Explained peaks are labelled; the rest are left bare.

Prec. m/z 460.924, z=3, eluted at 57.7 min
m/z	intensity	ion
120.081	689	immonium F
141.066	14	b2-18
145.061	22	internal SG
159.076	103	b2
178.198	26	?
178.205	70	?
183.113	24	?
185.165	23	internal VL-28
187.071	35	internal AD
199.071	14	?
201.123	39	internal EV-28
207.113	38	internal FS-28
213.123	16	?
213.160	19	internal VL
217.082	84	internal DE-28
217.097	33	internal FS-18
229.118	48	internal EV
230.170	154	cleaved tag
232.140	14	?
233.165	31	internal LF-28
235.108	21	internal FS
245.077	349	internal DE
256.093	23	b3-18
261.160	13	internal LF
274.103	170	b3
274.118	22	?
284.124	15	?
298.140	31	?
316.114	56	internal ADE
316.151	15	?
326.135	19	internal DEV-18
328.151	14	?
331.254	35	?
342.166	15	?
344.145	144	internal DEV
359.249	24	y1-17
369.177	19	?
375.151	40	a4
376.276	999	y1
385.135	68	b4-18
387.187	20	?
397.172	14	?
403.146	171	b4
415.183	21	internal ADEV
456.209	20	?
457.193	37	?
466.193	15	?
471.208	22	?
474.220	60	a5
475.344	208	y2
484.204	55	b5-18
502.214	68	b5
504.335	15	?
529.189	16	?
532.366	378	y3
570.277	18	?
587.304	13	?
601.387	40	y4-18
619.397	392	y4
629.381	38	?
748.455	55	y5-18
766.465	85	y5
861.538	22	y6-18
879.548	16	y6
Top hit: SADEVLFSGVK[+229.1629] (0.99)
Modifications: a TMT 6/10/11-plex tag on K11; Molecular formula: C59[13C]4H102N13[15N]O20; Theoretical neutral mass: 1379.7499 Da; Explained intensity: 90%; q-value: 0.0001; Species: Mus musculus; Residues whose order the peaks leave open: S1-A2

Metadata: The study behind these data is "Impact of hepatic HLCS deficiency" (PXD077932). Source species: Mus musculus. Sample details: run type: fraction series; material: liver; genotype: Hlcs floxed; time: 24 h fasted; tmt mix: eGFP-injected control and iCre-injected Hlcs liver knockout; fraction: 17. Proteins were proteolysed with trypsin. MS2 spectra: HCD, acquired on Orbitrap Fusion Lumos.